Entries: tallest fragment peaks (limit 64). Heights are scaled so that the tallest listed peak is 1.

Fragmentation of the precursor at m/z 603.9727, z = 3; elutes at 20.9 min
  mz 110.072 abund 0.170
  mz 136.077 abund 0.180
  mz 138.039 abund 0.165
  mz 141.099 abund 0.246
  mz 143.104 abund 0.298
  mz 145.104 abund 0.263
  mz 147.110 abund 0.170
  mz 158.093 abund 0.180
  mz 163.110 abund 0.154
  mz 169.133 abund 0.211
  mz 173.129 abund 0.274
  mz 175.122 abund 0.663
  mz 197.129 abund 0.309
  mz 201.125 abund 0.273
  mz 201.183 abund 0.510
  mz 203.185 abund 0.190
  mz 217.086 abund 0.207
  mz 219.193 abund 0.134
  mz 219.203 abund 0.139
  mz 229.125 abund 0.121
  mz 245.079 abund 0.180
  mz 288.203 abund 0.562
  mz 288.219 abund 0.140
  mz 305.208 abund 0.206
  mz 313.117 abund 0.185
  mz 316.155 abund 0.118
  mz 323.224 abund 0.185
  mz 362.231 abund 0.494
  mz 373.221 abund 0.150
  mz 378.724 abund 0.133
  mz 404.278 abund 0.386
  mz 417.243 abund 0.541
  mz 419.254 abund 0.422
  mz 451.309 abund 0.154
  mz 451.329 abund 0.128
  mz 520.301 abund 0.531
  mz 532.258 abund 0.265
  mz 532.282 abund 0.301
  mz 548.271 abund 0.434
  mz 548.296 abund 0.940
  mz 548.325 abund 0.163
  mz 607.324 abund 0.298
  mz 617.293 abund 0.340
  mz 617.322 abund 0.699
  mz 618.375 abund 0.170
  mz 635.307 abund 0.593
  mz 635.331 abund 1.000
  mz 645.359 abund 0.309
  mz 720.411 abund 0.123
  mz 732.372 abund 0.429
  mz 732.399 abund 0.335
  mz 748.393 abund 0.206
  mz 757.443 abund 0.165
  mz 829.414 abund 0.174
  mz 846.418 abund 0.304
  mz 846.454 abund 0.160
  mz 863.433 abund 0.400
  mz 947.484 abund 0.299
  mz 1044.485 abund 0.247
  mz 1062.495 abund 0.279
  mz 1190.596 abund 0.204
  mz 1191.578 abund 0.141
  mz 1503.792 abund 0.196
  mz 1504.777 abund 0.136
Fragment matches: y2 at 288.203, y3 at 417.243, y4 at 532.282, y5 at 645.359, y6 at 732.399, y7 at 846.418, y8 at 947.484, y9 at 1062.495, b1 at 362.231, b2 at 419.254, b3 at 548.296, b4 at 635.331, b6 at 863.433, y1-NH3 at 158.093, y7-NH3 at 829.414, y9-H2O at 1044.485, b4-H2O at 617.322, a3 at 520.301
Sequence: (itraq8)-GGESIDTNSLDELR
P(correct): 0.99
Theoretical neutral mass: 1808.9059 Da
Matched intensity: 43%
Bond coverage: 12 of 13

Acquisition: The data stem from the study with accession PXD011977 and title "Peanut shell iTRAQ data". The sample originates from Arachis hypogaea. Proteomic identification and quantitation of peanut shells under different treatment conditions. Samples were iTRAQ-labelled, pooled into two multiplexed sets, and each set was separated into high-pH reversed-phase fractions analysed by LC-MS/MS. Experimental condition: run type: fraction series; material: shell; extract: high-pH reversed-phase peptide fraction; itraq channels: mixed treatment conditions. Cleaved with trypsin. For these measurements the instrument was TripleTOF 5600.